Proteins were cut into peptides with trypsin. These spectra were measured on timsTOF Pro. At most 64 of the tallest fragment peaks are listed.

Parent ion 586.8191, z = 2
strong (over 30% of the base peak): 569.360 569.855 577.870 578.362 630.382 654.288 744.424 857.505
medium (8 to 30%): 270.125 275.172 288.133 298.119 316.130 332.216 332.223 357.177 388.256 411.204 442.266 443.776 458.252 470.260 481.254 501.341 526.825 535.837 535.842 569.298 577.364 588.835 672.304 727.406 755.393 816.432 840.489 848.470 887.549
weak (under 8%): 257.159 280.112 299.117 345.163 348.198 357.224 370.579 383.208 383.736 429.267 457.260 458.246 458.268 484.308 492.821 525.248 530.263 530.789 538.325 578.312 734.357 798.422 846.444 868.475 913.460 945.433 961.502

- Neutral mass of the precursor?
  Neutral mass: 1171.624 Da; formula: (m/z − 1.00728) × 2.

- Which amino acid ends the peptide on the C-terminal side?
  Lysine, written K.

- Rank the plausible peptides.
  EWINEIIQK, probability 99%

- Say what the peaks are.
  744.424 -> y6, 857.505 -> y7, 630.382 -> y5, 654.288 -> b5-H2O, 288.133 -> a2, 470.260 -> int INEI, 316.130 -> b2, 501.341 -> y4, 357.177 -> int INE, 298.119 -> b2-H2O, 727.406 -> y6-NH3, 275.172 -> y2, 411.204 -> b3-H2O, 672.304 -> b5, 388.256 -> y3, 840.489 -> y7-NH3, 578.312 -> prec-NH3++, 484.308 -> y4-NH3, 525.248 -> b4-H2O, 257.159 -> y2-H2O

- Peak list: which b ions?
  b2 and b5.

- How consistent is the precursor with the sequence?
  We calculate m/z 586.8191, so the error is -0.1 ppm.